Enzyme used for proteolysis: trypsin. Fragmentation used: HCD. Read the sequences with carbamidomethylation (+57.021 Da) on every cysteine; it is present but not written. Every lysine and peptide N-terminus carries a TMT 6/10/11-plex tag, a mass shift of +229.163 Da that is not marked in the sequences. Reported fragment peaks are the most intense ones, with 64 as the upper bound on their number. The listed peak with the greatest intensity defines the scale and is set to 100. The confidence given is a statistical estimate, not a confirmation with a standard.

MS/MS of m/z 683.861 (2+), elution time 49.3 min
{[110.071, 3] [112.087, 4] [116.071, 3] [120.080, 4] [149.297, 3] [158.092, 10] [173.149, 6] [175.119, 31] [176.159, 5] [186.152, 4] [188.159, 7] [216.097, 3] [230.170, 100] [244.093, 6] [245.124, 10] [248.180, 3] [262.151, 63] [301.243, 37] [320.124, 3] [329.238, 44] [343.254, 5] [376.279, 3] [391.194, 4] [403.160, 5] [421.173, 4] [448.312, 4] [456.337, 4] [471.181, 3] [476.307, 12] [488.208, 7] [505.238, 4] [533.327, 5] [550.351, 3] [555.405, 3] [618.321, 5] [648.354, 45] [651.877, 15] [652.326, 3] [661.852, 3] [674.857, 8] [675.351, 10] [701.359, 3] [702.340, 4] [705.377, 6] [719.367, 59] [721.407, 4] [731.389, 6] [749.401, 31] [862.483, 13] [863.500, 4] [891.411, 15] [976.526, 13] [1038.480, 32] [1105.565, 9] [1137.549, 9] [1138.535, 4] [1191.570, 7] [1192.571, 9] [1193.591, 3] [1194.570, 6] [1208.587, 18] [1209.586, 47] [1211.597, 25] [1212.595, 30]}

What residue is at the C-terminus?
Arginine, i.e. R.

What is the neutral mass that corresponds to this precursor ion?
The neutral mass is 1365.707 Da, from (m/z − 1.00728) × 2.

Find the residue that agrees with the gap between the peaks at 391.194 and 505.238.
The separation is 114.044, consistent with asparagine (N) at residue mass 114.043.

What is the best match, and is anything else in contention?
VFGDTLNESR (prob. 0.99)

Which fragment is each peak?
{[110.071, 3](none) [112.087, 4](imm R-NH3) [116.071, 3](none) [120.080, 4](imm F) [149.297, 3](none) [158.092, 10](y1-NH3) [173.149, 6](none) [175.119, 31](y1) [176.159, 5](none) [186.152, 4](none) [188.159, 7](none) [216.097, 3](int. NE-CO) [230.170, 100](whole tag) [244.093, 6](int. NE) [245.124, 10](y2-NH3) [248.180, 3](none) [262.151, 63](y2) [301.243, 37](a1) [320.124, 3](int. FGD) [329.238, 44](b1) [343.254, 5](none) [376.279, 3](none) [391.194, 4](y3) [403.160, 5](none) [421.173, 4](int. FGDT) [448.312, 4](a2) [456.337, 4](none) [471.181, 3](none) [476.307, 12](b2) [488.208, 7](y4-NH3) [505.238, 4](y4) [533.327, 5](b3) [550.351, 3](none) [555.405, 3](none) [618.321, 5](y5) [648.354, 45](b4) [651.877, 15](none) [652.326, 3](none) [661.852, 3](none) [674.857, 8](parent-H2O(2+)) [675.351, 10](parent-NH3(2+)) [701.359, 3](y6-H2O) [702.340, 4](y6-NH3) [705.377, 6](none) [719.367, 59](y6) [721.407, 4](a5) [731.389, 6](b5-H2O) [749.401, 31](b5) [862.483, 13](b6) [863.500, 4](none) [891.411, 15](y8) [976.526, 13](b7) [1038.480, 32](y9) [1105.565, 9](b8) [1137.549, 9](none) [1138.535, 4](none) [1191.570, 7](none) [1192.571, 9](none) [1193.591, 3](none) [1194.570, 6](none) [1208.587, 18](none) [1209.586, 47](none) [1211.597, 25](none) [1212.595, 30](none)}

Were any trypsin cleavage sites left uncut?
There are none.